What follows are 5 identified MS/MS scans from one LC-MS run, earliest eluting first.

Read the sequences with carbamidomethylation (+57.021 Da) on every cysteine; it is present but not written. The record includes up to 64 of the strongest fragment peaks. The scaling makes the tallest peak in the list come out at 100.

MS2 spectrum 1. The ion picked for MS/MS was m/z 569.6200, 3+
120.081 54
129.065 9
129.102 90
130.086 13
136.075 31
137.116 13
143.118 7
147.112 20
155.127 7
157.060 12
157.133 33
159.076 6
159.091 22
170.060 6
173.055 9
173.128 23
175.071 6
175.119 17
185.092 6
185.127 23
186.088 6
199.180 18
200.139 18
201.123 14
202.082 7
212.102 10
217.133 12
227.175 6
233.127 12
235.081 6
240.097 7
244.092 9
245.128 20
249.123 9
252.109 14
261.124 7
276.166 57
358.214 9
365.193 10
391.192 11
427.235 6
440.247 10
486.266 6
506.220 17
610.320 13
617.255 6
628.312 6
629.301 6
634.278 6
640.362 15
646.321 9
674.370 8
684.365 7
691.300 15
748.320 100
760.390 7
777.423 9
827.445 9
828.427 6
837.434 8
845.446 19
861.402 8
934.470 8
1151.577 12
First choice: AKPFLSNSLGGQDDTR with an M+1 precursor
Conf.: 90%
Chemical formula: C72H116N22O26; Bond coverage: 9 of 15; Species: Homo sapiens
Fragment annotation: immonium F 120.081 | y1 175.119 | b2 200.139 | y2 276.166 | internal PFL 358.214 | y3 391.192 | b4-NH3 427.235 | y4 506.220 | y5-NH3 617.255 | y5 634.278 | internal PFLSNS 646.321 | y6 691.300 | y7 748.320 | b8-H2O 827.445 | b8-NH3 828.427 | b8 845.446 | y8 861.402

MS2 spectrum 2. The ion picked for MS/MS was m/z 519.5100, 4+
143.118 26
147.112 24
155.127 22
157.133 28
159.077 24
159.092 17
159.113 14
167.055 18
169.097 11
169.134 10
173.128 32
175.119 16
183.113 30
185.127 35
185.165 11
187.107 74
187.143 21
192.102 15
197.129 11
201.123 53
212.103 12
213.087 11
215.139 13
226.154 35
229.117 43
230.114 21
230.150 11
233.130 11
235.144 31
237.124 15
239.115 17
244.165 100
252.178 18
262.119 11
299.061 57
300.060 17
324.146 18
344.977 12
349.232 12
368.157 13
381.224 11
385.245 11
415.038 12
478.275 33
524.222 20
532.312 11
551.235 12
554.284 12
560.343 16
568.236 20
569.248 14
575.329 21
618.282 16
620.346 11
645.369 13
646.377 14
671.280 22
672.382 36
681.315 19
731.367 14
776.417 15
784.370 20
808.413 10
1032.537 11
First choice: LDVYTQWHQQSQ[Deamidated]STKPK
Conf.: 85%
Runners-up: another sequence or form (prob. 15%)
Chemical formula: C92H139N25O30; Error: -0.5 ppm; Bond coverage: 6 of 16; Species: Homo sapiens
Fragment annotation: y1 147.112 | immonium W 159.092 | a2 201.123 | y2-H2O 226.154 | b2 229.117 | y2 244.165 | y5 560.343 | y7 776.417 | y13-NH3++ 784.370 | y9 1032.537

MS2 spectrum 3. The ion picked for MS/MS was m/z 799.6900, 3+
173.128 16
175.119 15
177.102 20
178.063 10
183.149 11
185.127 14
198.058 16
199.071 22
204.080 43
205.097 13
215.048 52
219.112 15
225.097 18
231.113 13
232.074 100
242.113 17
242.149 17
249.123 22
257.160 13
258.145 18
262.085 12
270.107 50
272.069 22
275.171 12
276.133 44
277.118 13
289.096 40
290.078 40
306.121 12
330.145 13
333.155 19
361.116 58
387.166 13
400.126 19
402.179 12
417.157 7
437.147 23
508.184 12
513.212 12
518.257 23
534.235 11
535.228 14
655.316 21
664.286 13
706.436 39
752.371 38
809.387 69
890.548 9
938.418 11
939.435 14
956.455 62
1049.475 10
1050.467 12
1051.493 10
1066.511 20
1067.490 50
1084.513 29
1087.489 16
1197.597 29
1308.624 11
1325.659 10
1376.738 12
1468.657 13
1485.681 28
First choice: ACEFAGFQCQIQFGPHNEQK with an M+1 precursor
Conf.: 90%
Chemical formula: C104H150N30O32S2; Bond coverage: 13 of 19; Species: Homo sapiens
Fragment annotation: internal GF-CO 177.102 | a2 204.080 | internal GF 205.097 | internal FA 219.112 | b2 232.074 | internal QI 242.149 | internal EF-CO 249.123 | y2-H2O 257.160 | y2-NH3 258.145 | internal CE-CO 262.085 | internal CE-H2O 272.069 | y2 275.171 | internal FQ 276.133 | internal EF 277.118 | internal QC 289.096 | internal CE 290.078 | internal GFQ 333.155 | b3 361.116 | internal CQI 402.179 | internal QCQ 417.157 | internal CEF 437.147 | b4 508.184 | y4 518.257 | y5 655.316 | y6 752.371 | y7 809.387 | y8-NH3 939.435 | y8 956.455 | y9-H2O 1066.511 | y9-NH3 1067.490 | y9 1084.513 | y10 1197.597 | y11-NH3 1308.624 | y11 1325.659 | y12-NH3 1468.657 | y12 1485.681

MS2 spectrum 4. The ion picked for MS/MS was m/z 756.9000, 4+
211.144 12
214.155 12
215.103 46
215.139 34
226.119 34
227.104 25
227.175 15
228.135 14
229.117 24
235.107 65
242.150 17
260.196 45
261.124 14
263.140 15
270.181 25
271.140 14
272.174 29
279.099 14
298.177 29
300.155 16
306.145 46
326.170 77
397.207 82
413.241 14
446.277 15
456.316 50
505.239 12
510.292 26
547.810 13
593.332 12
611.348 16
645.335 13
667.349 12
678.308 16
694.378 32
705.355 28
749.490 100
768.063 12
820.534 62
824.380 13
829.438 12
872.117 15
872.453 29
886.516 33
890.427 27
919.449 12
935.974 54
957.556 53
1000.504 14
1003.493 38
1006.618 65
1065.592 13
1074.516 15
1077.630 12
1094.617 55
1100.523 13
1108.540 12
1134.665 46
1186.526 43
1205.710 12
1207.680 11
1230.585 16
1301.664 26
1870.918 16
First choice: DVPVEALTTVKPYCNEIHAQAQLWLK with an M+1 precursor
Conf.: 90%
Chemical formula: C137H215N35O40S; Bond coverage: 8 of 25; Species: Homo sapiens
Fragment annotation: b2 215.103 | y2 260.196 | y3 446.277 | y9++ 547.810 | y7 886.516 | y15++ 935.974 | y8 957.556 | y9 1094.617 | y10 1207.680 | y15 1870.918

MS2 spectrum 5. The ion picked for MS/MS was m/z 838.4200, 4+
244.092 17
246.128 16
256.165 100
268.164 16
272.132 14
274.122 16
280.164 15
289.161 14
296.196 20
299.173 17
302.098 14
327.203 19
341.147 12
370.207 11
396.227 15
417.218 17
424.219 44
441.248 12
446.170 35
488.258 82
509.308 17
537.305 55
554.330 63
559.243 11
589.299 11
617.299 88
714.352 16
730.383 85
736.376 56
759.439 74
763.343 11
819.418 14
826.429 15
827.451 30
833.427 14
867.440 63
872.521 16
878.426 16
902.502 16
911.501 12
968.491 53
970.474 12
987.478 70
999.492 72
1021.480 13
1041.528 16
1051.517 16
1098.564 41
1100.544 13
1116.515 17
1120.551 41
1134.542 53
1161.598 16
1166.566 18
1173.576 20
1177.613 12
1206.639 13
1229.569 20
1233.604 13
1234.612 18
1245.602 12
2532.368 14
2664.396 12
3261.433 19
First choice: [Carbamyl]-AALAALCPGDLIQAINGESTELMTHLEAQNR
Conf.: 90%
Chemical formula: C140H232N42O49S2; Error: +3.4 ppm; Bond coverage: 12 of 30; Species: Homo sapiens
Fragment annotation: internal ALA 256.165 | y2-NH3 272.132 | y2 289.161 | b3 299.173 | internal ALAA 327.203 | b4 370.207 | y3 417.218 | b5 441.248 | y4 488.258 | b6 554.330 | y5 617.299 | b7 714.352 | y6 730.383 | y7 867.440 | y8 968.491 | y22-NH3++ 1233.604

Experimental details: Sample species: Homo sapiens. Primary stromal cell lysates mixed with a heavy SILAC spike-in standard, digested, fractionated into about 6 fractions and analysed by LC-MS/MS on a Q Exactive Orbitrap. Sample details: material: eutopic endometrial stromal cells; clinical group: control (no endometriosis); method: SILAC spike-in standard, Q Exactive LC-MS/MS. Digestion enzyme: trypsin. Precursor fragmentation: HCD.